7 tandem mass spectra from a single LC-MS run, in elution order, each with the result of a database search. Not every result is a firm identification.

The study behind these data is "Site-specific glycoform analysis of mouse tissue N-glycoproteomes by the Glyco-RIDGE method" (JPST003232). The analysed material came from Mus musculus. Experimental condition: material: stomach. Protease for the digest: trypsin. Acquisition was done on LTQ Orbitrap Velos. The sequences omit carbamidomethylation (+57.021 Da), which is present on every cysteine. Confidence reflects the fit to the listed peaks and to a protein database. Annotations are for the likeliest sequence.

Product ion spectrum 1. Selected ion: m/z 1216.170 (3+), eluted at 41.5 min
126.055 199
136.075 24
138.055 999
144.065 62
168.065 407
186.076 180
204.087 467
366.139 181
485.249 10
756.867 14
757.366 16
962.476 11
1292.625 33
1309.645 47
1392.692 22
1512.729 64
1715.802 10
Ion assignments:
485.249 y4
757.366 y7 +ASN
962.476 b8
138.055 HexNAc fragment oxonium
144.065 HexNAc fragment oxonium
168.065 HexNAc-2H2O oxonium
186.076 HexNAc-H2O oxonium
204.087 HexNAc oxonium
366.139 HexHexNAc oxonium
756.867 Y1^2
1309.645 Y0
1512.729 Y1
1715.802 Y2
136.075 Imm-Y
Best match: YLYLASNHSNK with an N-glycan of about 2337 Da, composition not settled
Reliability: good, 90%

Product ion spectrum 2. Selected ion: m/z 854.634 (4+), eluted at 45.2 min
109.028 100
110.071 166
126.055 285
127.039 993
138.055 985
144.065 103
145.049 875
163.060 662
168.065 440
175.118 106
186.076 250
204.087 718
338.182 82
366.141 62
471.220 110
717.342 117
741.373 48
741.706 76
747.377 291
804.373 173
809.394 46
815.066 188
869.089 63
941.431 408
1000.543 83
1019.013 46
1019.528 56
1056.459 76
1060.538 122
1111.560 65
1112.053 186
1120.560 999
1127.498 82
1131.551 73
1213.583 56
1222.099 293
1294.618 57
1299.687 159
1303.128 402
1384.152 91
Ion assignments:
175.118 y1 +R
717.342 y6
804.373 y7 +S
941.431 y8 +H
471.220 y8^2
1056.459 y9 +D
1127.498 y10 +A
138.055 HexNAc fragment oxonium
144.065 HexNAc fragment oxonium
168.065 HexNAc-2H2O oxonium
186.076 HexNAc-H2O oxonium
204.087 HexNAc oxonium
366.141 HexHexNAc oxonium
747.377 Y1^3
815.066 Y2^3
869.089 Y3^3
1019.013 Y0^2
1120.560 Y1^2
1222.099 Y2^2
1303.128 Y3^2
1384.152 Y4^2
110.071 Imm-H
Best match: ARN[+1378.4757]ISGVVLADHSGSFHNR
Reliability: good, 90%
Formula: C138H223N33O67 | Calculated monoisotopic mass: 3414.5057 Da | Intensity explained: 61% | Protein: Nicastrin (Ncstn, P57716)

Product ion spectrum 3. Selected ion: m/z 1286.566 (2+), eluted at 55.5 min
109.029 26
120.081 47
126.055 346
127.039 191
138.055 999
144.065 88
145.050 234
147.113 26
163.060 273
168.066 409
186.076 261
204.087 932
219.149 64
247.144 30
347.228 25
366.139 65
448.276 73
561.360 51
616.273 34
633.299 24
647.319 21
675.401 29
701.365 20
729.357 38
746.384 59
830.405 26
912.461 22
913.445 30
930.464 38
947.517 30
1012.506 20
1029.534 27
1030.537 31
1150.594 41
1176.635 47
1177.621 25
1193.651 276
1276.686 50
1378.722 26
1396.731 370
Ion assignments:
147.113 y1 +K
347.228 y3 +TV
448.276 y4 +T
561.360 y5 +L
675.401 y6 +N
947.517 y9 +GSQ
247.144 b2 +VF
633.299 b6
746.384 b7 +L
616.273 b6-17
729.357 b7-17
830.405 b8-17
930.464 b9-18
1029.534 b10-18
219.149 a2
138.055 HexNAc fragment oxonium
144.065 HexNAc fragment oxonium
168.066 HexNAc-2H2O oxonium
186.076 HexNAc-H2O oxonium
204.087 HexNAc oxonium
366.139 HexHexNAc oxonium
1193.651 Y0
1396.731 Y1
120.081 Imm-F
1030.537 b10-18 isotope
Best match: VFGSQN[+1378.4757]LTTVK
Reliability: good, 90%
Formula: C105H174N16O57 | Calculated monoisotopic mass: 2571.1209 Da | Intensity explained: 75% | Protein: Hypoxia up-regulated protein 1 (Hyou1, Q9JKR6)

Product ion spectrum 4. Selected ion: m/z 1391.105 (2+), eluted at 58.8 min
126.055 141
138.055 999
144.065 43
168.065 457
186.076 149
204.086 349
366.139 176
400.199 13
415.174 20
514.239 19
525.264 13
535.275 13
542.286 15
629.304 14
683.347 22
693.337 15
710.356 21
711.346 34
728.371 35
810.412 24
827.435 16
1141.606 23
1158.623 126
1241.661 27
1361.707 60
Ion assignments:
542.286 b5
728.371 b6 +W
827.435 b7 +V
525.264 b5-17
710.356 b6-18
711.346 b6-17
810.412 b7-17
138.055 HexNAc fragment oxonium
144.065 HexNAc fragment oxonium
168.065 HexNAc-2H2O oxonium
186.076 HexNAc-H2O oxonium
204.086 HexNAc oxonium
366.139 HexHexNAc oxonium
1158.623 Y0
1361.707 Y1
400.199 NWV internal
415.174 NNW internal
514.239 NNWV internal
Best match: VTINNWVAN[+1622.5816]K
Reliability: good, 90%
Formula: C114H185N19O60 | Calculated monoisotopic mass: 2780.2009 Da | Intensity explained: 91% | Protein: Antithrombin-III (Serpinc1, P32261)

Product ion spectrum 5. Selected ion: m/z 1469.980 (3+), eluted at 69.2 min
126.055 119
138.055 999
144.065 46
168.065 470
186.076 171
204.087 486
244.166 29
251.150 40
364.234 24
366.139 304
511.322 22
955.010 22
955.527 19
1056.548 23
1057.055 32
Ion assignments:
244.166 y2 +PK
511.322 y5 +GPL
251.150 b2 +LH
364.234 b3 +I
138.055 HexNAc fragment oxonium
144.065 HexNAc fragment oxonium
168.065 HexNAc-2H2O oxonium
186.076 HexNAc-H2O oxonium
204.087 HexNAc oxonium
366.139 HexHexNAc oxonium
955.010 Y0^2
1056.548 Y1^2
1057.055 Y1^2 isotope
Best match: LHINYNNLTESVGPLPK, glycosylated (about 2499 Da of glycan, composition uncertain)
Reliability: good, 90%

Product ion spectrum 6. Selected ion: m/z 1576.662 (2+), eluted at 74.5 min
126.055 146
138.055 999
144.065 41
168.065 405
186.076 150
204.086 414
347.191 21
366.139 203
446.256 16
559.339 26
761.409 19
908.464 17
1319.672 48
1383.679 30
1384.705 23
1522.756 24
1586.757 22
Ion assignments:
347.191 y3 +AEK
446.256 y4 +V
559.339 y5 +L
908.464 y8 +FSD
138.055 HexNAc fragment oxonium
144.065 HexNAc fragment oxonium
168.065 HexNAc-2H2O oxonium
186.076 HexNAc-H2O oxonium
204.086 HexNAc oxonium
366.139 HexHexNAc oxonium
1383.679 Y0
1586.757 Y1
Best match: NM[+15.9949]TLFSDLVAEK carrying about 1769 Da of N-glycan of unsettled composition
Reliability: good, 90%

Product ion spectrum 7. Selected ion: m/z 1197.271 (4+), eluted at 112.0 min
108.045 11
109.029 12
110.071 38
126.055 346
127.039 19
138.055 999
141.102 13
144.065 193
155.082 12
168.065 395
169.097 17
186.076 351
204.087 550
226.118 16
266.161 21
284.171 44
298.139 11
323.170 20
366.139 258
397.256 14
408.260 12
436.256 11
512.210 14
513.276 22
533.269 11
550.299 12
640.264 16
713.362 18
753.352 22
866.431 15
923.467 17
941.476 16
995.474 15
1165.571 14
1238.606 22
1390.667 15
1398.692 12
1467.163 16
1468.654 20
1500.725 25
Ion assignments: no ion series assigned
Best match: unidentified